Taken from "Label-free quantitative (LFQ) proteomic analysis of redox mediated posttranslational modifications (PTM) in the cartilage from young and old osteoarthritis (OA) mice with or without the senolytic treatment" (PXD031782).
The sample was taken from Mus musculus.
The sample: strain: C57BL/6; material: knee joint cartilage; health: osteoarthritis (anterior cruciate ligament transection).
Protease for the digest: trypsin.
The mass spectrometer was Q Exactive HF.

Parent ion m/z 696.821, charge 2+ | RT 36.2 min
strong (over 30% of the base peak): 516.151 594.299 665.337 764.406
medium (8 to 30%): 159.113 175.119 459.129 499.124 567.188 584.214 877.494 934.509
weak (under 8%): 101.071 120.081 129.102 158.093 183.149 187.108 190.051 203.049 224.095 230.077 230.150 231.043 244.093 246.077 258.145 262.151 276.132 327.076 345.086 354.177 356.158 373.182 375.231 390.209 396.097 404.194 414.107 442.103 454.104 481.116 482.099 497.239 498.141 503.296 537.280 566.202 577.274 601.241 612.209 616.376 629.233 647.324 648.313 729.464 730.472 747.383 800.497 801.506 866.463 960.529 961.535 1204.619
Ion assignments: 175.119 y(1) +R; 262.151 y(2) +S; 390.209 y(3) +Q; 537.280 y(4) +F; 594.299 y(5) +G; 665.337 y(6) +A; 764.406 y(7) +V; 877.494 y(8) +L; 934.509 y(9) +G; 231.043 b(2) +C(pyrocam)S; 345.086 b(3) +N; 459.129 b(4) +N; 516.151 b(5) +G; 629.233 b(6) +L; 158.093 y(1)-NH3; 373.182 y(3)-NH3; 577.274 y(5)-NH3; 647.324 y(6)-H2O; 648.313 y(6)-NH3; 747.383 y(7)-NH3; 327.076 b(3)-H2O; 442.103 b(4)-NH3; 498.141 b(5)-H2O; 499.124 b(5)-NH3; 612.209 b(6)-NH3; 203.049 a(2); 601.241 a(6); 276.132 internal FQ; 404.194 internal AGFQ; 101.071 imm(Q); 120.081 imm(F)
Peptide candidates:
#1 C(pyrocam)SNNGLVAGFQSR (75%)
Observed mass: 1391.627 Da